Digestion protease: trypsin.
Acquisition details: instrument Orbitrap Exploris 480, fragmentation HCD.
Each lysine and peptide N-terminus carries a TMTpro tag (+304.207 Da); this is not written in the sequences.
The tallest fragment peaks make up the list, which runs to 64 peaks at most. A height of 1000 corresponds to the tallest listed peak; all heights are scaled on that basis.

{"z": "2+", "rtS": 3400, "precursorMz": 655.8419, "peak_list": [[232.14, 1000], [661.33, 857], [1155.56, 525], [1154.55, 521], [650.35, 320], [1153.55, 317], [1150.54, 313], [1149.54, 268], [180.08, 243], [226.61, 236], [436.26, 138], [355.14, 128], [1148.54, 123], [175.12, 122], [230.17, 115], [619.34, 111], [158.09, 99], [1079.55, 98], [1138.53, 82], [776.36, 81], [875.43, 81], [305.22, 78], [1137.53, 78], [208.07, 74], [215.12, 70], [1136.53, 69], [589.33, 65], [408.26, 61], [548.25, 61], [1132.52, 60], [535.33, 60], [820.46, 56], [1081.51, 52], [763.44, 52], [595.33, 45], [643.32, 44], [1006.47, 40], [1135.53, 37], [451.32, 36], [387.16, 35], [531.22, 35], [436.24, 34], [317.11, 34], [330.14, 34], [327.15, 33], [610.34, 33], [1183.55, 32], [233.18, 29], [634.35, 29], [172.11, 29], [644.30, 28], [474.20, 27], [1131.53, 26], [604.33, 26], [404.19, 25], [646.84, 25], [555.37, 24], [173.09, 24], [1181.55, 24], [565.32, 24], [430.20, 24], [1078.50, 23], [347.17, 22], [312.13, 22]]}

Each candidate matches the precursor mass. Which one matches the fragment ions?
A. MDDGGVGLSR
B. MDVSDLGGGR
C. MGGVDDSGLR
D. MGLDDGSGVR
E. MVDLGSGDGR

E
Number of matched b and y ions: 3 for A, 7 for B, 3 for C, 3 for D and 14 for E.

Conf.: 0.99
What each peak is:
158.09	y1-NH3
175.12	y1
215.12	y2-NH3
232.14	y2
305.22	tag ion
317.11	GSGD internal
330.14	y3-NH3
347.17	y3
387.16	y4-NH3
404.19	y4
408.26	a1
436.26	b1
474.20	y5-NH3
531.22	y6-NH3
535.33	b2
548.25	y6
643.32	y7-H2O
644.30	y7-NH3
646.84	precursor-H2O++
650.35	b3
661.33	y7
763.44	b4
776.36	y8
820.46	b5
875.43	y9
1079.55	b8